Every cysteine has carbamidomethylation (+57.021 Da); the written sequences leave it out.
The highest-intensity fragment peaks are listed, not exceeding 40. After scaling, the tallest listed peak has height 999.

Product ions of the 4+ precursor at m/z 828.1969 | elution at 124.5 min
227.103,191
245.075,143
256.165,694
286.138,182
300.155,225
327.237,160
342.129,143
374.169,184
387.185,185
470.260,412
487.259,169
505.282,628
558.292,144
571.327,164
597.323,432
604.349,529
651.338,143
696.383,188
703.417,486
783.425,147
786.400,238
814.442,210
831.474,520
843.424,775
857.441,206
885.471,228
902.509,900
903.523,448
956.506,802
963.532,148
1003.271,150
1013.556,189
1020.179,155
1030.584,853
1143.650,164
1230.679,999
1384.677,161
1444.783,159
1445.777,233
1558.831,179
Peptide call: ALAVDPEFIIADEPISALDVSIQAQVVNLMK, probability 0.90
Mods: none
Theoretical neutral mass: 3308.7578 Da
Error: +0.2 ppm
Matched intensity: 81%
Precursor neutral mass: 3308.758 Da
Peaks accounted for:
ion	m/z
y4	505.282
y5	604.349
y6	703.417
y7	831.474
y8	902.509
y9	1030.584
y10	1143.650
y11	1230.679
y13	1444.783
y18++	963.532
b3	256.165
b5	470.260
b8	843.424
b9	956.506
b13	1384.677
y7-NH3	814.442
y8-NH3	885.471
y9-NH3	1013.556
PE internal	227.103
DE internal	245.075
AVD internal	286.138
IAD internal	300.155
DPE internal	342.129
PEF internal	374.169
SALD internal	387.185
PISALD internal	597.323
y13 13C	1445.777

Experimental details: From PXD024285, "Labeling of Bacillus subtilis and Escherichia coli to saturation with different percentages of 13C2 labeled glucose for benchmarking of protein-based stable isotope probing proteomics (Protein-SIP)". The study's record names Escherichia coli and Bacillus subtilis subsp. subtilis 6051-HGW. Benchmark for protein-based stable isotope probing: Escherichia coli and Bacillus subtilis pure cultures were grown to saturation labeling with glucose in which 0 to 10% was replaced by single-carbon labeled 13C2 glucose (eight levels, triplicate cultures). Proteomes were measured to test algorithms estimating 13C content of peptides. Sample conditions: strain: ATCC 6051; material: cells; medium: Bacillus minimal medium with glucose; treatment: glucose-2-13C labeling; dose: 0% 13C2 glucose (natural abundance). Protease used: trypsin. Fragmentation by HCD; spectra measured on Q Exactive Plus.